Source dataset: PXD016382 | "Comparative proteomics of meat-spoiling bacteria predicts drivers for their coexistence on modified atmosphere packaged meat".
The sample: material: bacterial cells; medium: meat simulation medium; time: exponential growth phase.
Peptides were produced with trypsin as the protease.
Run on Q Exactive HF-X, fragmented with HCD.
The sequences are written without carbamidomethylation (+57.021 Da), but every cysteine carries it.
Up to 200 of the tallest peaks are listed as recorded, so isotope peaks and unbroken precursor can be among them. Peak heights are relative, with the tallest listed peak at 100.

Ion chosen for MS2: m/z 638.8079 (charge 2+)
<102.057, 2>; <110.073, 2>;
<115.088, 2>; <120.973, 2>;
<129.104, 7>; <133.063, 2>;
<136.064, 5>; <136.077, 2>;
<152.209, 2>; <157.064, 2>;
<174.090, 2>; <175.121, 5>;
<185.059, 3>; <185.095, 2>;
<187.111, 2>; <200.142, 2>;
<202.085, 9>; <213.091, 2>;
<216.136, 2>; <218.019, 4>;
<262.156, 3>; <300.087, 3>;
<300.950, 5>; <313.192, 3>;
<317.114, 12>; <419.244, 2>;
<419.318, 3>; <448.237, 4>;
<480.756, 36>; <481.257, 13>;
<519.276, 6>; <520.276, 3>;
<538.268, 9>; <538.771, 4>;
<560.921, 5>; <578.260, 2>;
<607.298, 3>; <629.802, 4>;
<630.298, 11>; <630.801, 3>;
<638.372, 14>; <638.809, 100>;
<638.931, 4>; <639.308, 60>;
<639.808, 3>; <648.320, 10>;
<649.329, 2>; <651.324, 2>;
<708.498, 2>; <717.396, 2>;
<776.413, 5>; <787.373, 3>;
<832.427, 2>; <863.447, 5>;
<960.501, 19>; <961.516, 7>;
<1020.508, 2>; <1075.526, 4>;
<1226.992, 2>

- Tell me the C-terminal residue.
  Arginine, R.

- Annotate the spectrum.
  175.121 -> y1 +R, 262.156 -> y2 +S, 448.237 -> y3 +W, 519.276 -> y4 +A, 648.320 -> y5 +E, 776.413 -> y6 +K, 863.447 -> y7 +S, 960.501 -> y8 +P, 480.756 -> y8++, 1075.526 -> y9 +D, 538.268 -> y9++, 202.085 -> b2 +SN, 317.114 -> b3 +D, 185.059 -> b2-NH3, 300.087 -> b3-NH3, 174.090 -> a2, 629.802 -> precursor-H2O++, 630.298 -> precursor-NH3++, 638.809 -> precursor++, 185.095 -> internal PS, 213.091 -> internal DP, 216.136 -> internal SK, 313.192 -> internal PSK, 102.057 -> imm(E), 481.257 -> y8++ iso1, 520.276 -> y4 iso1, 538.771 -> y9++ iso1, 630.801 -> precursor-NH3++ iso1, 639.308 -> precursor++ iso1, 639.808 -> precursor++ iso2, 649.329 -> y5 iso1

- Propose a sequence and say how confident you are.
  1. SNDPSKEAWSR | 99%

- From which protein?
  LysM domain-containing protein (CKN69_10475, A0A7Z8CXA0, Carnobacterium divergens), residues 6 to 16 (other genes whose proteins hold it: 1).

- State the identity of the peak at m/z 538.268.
  Assignment for m/z 538.268: y9++, i.e. the last 9 residues (DPSKEAWSR), charge 2+.

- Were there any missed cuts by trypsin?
  1 left uncut: after K6.

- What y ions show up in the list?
  y1, y2, y3, y4, y5, y6, y7, y8 and y9.